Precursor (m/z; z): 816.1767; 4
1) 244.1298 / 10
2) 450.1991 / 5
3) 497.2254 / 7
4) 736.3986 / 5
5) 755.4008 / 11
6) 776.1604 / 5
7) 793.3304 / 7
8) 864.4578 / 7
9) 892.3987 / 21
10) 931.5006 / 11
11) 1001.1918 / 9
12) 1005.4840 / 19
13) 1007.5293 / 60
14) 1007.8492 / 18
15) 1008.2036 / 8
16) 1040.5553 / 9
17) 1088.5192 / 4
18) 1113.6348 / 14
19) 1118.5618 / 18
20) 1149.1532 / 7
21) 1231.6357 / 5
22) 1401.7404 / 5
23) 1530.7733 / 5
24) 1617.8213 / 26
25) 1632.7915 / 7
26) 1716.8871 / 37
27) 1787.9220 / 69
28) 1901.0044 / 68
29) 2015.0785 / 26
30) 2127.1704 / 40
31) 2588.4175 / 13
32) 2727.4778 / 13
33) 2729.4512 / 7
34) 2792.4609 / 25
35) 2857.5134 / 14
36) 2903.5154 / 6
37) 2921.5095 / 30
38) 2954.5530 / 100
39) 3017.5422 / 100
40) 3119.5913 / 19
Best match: AATPEGM(+15.99)GPHAVILLAVSERPFHQAVEYVR, probability 98%
Modified residues: oxidation on M7; Elemental formula: C146H229N41O42S; Calculated mass: 3260.6765 Da; Share of listed intensity explained: 61%; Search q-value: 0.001; Measured neutral mass: 3260.678 Da
Fragment matches: 244.1298 -> b3, 736.3986 -> y6, 755.4008 -> y27++++, 864.4578 -> y7, 931.5006 -> y25+++, 1040.5553 -> y28+++, 1113.6348 -> y19++, 1149.1532 -> y20++, 1401.7404 -> y11, 1530.7733 -> y12, 1617.8213 -> y13, 1716.8871 -> y14, 1787.9220 -> y15, 1901.0044 -> y16, 2127.1704 -> y18, 2588.4175 -> y23, 2792.4609 -> y25, 2857.5134 -> y26-CH4SO, 2903.5154 -> y26-H2O, 2921.5095 -> y26, 2954.5530 -> y27-CH4SO, 3119.5913 -> y28

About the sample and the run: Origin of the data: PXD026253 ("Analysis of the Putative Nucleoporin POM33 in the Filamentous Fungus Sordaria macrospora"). The specimen is from Sordaria macrospora. Sample details: material: mycelium; medium: biomalt maize medium (BMM), liquid; time: 3 days growth; extract: anti-TagRFP-T pulldown, in-gel tryptic digest. The digest was prepared with trypsin. Spectra were acquired on Q Exactive HF. Where isotope peaks gave a fragment's charge, it was converted to its singly charged m/z.